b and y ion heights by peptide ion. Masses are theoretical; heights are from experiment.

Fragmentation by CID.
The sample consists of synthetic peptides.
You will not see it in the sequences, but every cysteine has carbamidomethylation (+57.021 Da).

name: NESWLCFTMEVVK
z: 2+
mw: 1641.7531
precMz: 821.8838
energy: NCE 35
mz: [244.093, 246.181, 331.125, 345.250, 474.292, 517.204, 563.785, 605.333, 630.288, 656.825, 700.341, 706.380, 764.862, 790.319, 853.449, 937.387, 1013.479, 1038.435, 1126.563, 1169.475, 1298.518, 1312.643, 1397.586, 1399.675, 1496.655]
intensity: [4, 2, 4, 2, 7, 5, 1, 11, 17, 4, 10, 44, 4, 13, 54, 16, 100, 5, 56, 4, 5, 25, 8, 31, 12]
assignment: ["b2", "y2", "b3", "y3", "y4", "b4", "y9 2+", "y5", "b5", "y10 2+", "y11 2+", "y6", "y12 2+", "b6", "y7", "b7", "y8", "b8", "y9", "b9", "b10", "y10", "b11", "y11", "b12"]

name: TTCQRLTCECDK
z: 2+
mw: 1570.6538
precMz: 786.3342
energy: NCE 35
mz: [262.140, 406.649, 422.170, 491.192, 541.242, 551.213, 575.753, 605.271, 647.293, 685.286, 711.244, 713.281, 735.810, 760.377, 812.291, 861.425, 925.375, 1021.455, 1081.476, 1150.498, 1209.535, 1310.529, 1369.566, 1425.556]
intensity: [24, 3, 66, 2, 3, 31, 7, 12, 47, 76, 72, 26, 33, 59, 53, 81, 33, 36, 17, 100, 9, 31, 16, 88]
assignment: ["y2", "y6 2+", "y3", "b4", "y8 2+", "y4", "b9 2+", "y9 2+", "b5", "y10 2+", "y5", "b11 2+", "y11 2+", "b6", "y6", "b7", "y7", "b8", "y8", "b9", "y9", "b10", "y10", "b11"]

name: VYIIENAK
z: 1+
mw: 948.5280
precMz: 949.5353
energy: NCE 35
mz: [332.193, 376.223, 461.235, 489.307, 574.320, 618.350, 687.404, 732.393, 803.430, 850.467]
intensity: [47, 41, 75, 22, 90, 17, 69, 21, 100, 13]
assignment: ["y3", "b3", "y4", "b4", "y5", "b5", "y6", "b6", "b7", "y7"]

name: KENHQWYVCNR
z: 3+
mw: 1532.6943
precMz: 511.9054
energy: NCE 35
mz: [175.119, 225.100, 255.127, 274.634, 289.162, 319.156, 356.166, 372.188, 412.196, 449.193, 493.728, 543.262, 548.261, 581.764, 623.277, 637.305, 638.786, 680.299, 703.307, 711.324, 823.385, 897.404, 986.448, 1025.462]
intensity: [3, 1, 5, 6, 6, 19, 12, 3, 55, 80, 100, 32, 90, 8, 4, 16, 16, 2, 51, 94, 4, 29, 2, 2]
assignment: ["y1", "y3 2+", "b4 2+", "y4 2+", "y2", "b5 2+", "y5 2+", "b3", "b6 2+", "y3", "b7 2+", "b8 2+", "y4", "y8 2+", "b9 2+", "b5", "y9 2+", "b10 2+", "y10 2+", "y5", "b6", "y6", "b7", "y7"]

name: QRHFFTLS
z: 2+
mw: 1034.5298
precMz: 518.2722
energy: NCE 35
mz: [219.134, 285.167, 320.182, 358.685, 409.209, 422.226, 465.751, 467.250, 569.294, 614.318, 716.363, 751.377, 817.410]
intensity: [6, 8, 4, 6, 53, 6, 100, 8, 10, 2, 20, 8, 12]
assignment: ["y2", "b2", "y3", "b5 2+", "b6 2+", "b3", "b7 2+", "y4", "b4", "y5", "b5", "y6", "b6"]

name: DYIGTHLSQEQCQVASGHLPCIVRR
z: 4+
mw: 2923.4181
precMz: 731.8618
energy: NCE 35
mz: [272.190, 279.098, 392.182, 398.889, 400.701, 422.568, 449.203, 455.591, 457.274, 498.277, 508.246, 525.803, 543.373, 550.251, 551.621, 554.314, 572.767, 594.307, 597.830, 633.348, 636.796, 637.321, 671.302, 680.007, 682.883, 687.310, 703.403, 708.997, 716.812, 741.348, 746.912, 780.841, 792.399, 794.692, 800.456, 826.081, 826.927, 830.375, 832.386, 845.089, 865.894, 882.783, 887.426, 890.957, 909.410, 913.540, 917.443, 937.921, 955.478, 1006.450, 1015.484, 1019.507, 1062.992, 1107.620, 1111.518, 1119.565, 1144.527, 1188.095, 1191.534, 1272.585, 1432.616]
intensity: [2, 7, 3, 2, 4, 4, 3, 2, 2, 5, 2, 3, 2, 3, 13, 14, 8, 6, 17, 100, 9, 11, 12, 11, 60, 9, 18, 21, 16, 3, 46, 13, 9, 3, 10, 6, 69, 13, 5, 66, 6, 59, 9, 9, 8, 2, 7, 4, 9, 4, 10, 2, 5, 1, 1, 3, 8, 2, 1, 7, 1]
assignment: ["y4 2+", "b2", "b3", "y10 3+", "b7 2+", "y11 3+", "b4", "y12 3+", "y7 2+", "y13 3+", "b9 2+", "y8 2+", "y4", "b5", "y14 3+", "y9 2+", "b10 2+", "y15 3+", "y10 2+", "y11 2+", "b11 2+", "y16 3+", "b18 3+", "y17 3+", "y12 2+", "b6", "y5", "b19 3+", "b12 2+", "b20 3+", "y13 2+", "b13 2+", "y20 3+", "b21 3+", "y6", "y21 3+", "y14 2+", "b14 2+", "b22 3+", "y22 3+", "b15 2+", "y23 3+", "b8", "y15 2+", "b16 2+", "y7", "b24 3+", "b17 2+", "y16 2+", "b18 2+", "b9", "y17 2+", "b19 2+", "y9", "b20 2+", "y19 2+", "b10", "y20 2+", "b21 2+", "b11", "b12"]

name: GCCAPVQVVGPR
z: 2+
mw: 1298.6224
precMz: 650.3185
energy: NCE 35
mz: [218.059, 272.172, 328.198, 329.193, 377.732, 378.090, 426.259, 428.262, 449.127, 527.330, 541.792, 546.180, 621.808, 655.389, 754.457, 773.307, 851.510, 872.375, 922.547, 971.444, 1028.465, 1082.578, 1125.518]
intensity: [3, 5, 1, 29, 2, 8, 2, 17, 24, 10, 21, 2, 6, 3, 4, 6, 100, 11, 23, 33, 8, 13, 1]
assignment: ["b2", "y2", "y6 2+", "y3", "y7 2+", "b3", "y8 2+", "y4", "b4", "y5", "y10 2+", "b5", "y11 2+", "y6", "y7", "b7", "y8", "b8", "y9", "b9", "b10", "y10", "b11"]